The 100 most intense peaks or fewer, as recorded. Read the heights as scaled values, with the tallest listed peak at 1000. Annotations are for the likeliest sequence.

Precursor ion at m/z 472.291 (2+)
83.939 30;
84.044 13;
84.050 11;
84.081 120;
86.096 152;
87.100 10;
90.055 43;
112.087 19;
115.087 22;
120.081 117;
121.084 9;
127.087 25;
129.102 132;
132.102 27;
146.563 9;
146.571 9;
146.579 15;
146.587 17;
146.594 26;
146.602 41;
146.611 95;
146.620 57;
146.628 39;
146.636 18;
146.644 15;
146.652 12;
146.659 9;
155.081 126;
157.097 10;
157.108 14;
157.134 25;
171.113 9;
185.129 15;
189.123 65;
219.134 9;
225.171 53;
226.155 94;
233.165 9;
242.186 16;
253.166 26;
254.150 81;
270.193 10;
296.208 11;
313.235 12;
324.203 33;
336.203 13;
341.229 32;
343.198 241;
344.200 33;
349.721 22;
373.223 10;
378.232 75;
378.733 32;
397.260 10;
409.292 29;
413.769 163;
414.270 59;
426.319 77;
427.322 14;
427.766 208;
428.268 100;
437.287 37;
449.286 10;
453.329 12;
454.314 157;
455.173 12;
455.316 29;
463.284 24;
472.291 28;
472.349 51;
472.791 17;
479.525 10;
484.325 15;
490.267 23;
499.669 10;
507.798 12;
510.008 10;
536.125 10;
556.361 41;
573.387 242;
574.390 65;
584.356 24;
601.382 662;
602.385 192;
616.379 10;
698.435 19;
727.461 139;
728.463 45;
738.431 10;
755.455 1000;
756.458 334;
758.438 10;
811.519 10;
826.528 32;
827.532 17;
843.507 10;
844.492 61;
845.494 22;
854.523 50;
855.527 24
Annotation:
86.096 → immonium L/I
87.100 → immonium L/I iso1
90.055 → y1
112.087 → immonium R-17
120.081 → immonium F
121.084 → immonium F iso1
127.087 → int PG-28
129.102 → int GV-28
155.081 → int PG
157.097 → int GV
157.134 → int LA-28
171.113 → y2-18
185.129 → int LA
189.123 → y2
253.166 → b2-17
254.150 → int PGV
270.193 → b2
313.235 → a3
324.203 → b3-17
341.229 → b3
343.198 → y4
344.200 → y4 iso1
349.721 → b6^2
378.232 → b7^2
378.733 → b7^2 iso1
426.319 → a4
427.322 → a4 iso1
427.766 → b8^2
428.268 → b8^2 iso1
437.287 → b4-17
454.314 → b4
455.316 → b4 iso1
463.284 → prec-18^2
472.291 → prec^2
472.791 → prec^2 iso1
490.267 → y5
573.387 → a5
574.390 → a5 iso1
584.356 → b5-17
601.382 → b5
602.385 → b5 iso1
698.435 → b6
727.461 → a7
728.463 → a7 iso1
738.431 → b7-17
755.455 → b7
756.458 → b7 iso1
826.528 → a8
827.532 → a8 iso1
854.523 → b8
855.527 → b8 iso1
Best hit: RLALFPGVA
Confidence: almost certain
Modified residues: none | Molecular formula: C45H74N12O10 | Bonds covered: 7 of 8 | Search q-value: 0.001 | Protein match: Protein disulfide-isomerase A3 (PDIA3, P30101) | Protein positions: 5-13 | Measured neutral mass: 942.567 Da | Residues whose order the peaks leave open: R1-L2

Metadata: This one is from Homo sapiens. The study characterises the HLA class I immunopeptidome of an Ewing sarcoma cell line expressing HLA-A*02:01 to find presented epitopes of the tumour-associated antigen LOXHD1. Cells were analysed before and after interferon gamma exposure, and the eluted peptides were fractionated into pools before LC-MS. Conditions of this sample: run type: fraction series; strain: SK-N-MC expressing HLA-A*02:01; material: cells; health: Ewing sarcoma; treatment: interferon gamma; dose: 100 IU/mL; time: 24 h; extract: HLA class I peptides (bb7.2 immunoprecipitation); fraction: 8. No protease was added before measurement. For these measurements the instrument was Orbitrap Fusion and fragmentation was done by HCD.